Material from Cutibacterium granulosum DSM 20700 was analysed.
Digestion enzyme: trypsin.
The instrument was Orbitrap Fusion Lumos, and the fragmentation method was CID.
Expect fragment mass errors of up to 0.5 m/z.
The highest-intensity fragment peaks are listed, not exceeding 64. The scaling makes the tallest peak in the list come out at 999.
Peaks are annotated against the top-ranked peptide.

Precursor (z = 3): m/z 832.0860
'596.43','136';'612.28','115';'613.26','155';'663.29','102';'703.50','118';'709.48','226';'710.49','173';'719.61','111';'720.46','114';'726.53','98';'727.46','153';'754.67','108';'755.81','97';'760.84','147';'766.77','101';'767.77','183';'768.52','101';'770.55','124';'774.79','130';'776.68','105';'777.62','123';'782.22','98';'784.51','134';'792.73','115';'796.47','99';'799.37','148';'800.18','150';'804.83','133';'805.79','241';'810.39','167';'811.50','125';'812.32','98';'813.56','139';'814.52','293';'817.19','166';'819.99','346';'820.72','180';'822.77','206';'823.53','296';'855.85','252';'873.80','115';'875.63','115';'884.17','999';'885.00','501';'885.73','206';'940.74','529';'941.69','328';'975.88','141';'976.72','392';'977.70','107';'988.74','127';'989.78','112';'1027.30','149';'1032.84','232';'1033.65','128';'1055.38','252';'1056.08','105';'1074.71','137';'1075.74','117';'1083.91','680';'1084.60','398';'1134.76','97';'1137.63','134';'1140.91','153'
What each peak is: 720.46 y13++, 976.72 y19++, 1027.30 y20++, 1083.91 y22++, 1140.91 y23++, 613.26 b7, 726.53 b8, 940.74 y8 or y18++
Assignment: VNLGGTAIGTGIN(+0.98)TPEGYAATAC(+57.02)RK with an M+1 precursor (prob. 20%); or VN(+0.98)LGGTAIGTGIN(+0.98)TPEGYAATAC(+57.02)RK (prob. 10%); or VN(+0.98)LGGTAIGTGINTPEGYAATAC(+57.02)RK with an M+1 precursor (prob. 10%); or something else (prob. 60%)
The extra dalton could be deamidation or an isotope peak.
Precursor neutral mass: 2493.236 Da (M+1 peak)